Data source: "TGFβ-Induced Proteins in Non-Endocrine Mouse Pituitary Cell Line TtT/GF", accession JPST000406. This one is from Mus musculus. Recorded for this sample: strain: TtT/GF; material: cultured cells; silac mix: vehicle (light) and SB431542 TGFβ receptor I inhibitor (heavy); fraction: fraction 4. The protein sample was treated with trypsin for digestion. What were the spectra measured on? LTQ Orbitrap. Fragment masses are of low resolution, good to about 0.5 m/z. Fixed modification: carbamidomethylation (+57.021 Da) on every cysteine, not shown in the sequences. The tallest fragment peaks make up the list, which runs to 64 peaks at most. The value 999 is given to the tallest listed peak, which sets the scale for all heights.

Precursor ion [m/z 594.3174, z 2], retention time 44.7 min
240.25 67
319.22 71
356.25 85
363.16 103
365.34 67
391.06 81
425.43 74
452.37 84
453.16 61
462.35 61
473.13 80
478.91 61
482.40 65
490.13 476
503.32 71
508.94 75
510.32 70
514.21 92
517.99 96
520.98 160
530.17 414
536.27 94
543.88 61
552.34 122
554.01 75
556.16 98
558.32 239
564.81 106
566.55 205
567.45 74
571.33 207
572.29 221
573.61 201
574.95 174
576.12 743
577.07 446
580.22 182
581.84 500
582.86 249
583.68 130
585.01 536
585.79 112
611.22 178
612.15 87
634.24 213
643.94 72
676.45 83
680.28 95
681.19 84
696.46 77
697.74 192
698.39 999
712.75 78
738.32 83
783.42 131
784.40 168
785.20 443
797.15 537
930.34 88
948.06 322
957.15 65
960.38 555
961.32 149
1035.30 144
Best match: GAVYVSEELSK(+6.02)
Match confidence: 0.99
Monoisotopic mass: 1186.6177 Da
Mass error: +2.1 ppm
Share of listed intensity explained: 38%
Backbone bonds with an ion: 8 of 10
Protein: A-kinase anchor protein 12 (Akap12, Q9WTQ5)
Position in protein: 856-866
Taxon: Mus musculus
Precursor neutral mass: 1186.620 Da
Labelled peaks:
240.25,y2
363.16,a4
391.06,b4
482.40,y4
490.13,b5
530.17,y9 2+
585.01,precursor-H2O 2+
611.22,y5
612.15,y5 isotope
680.28,y6-H2O
698.39,y6
797.15,y7
930.34,b9-H2O
960.38,y8
961.32,y8 isotope
1035.30,b10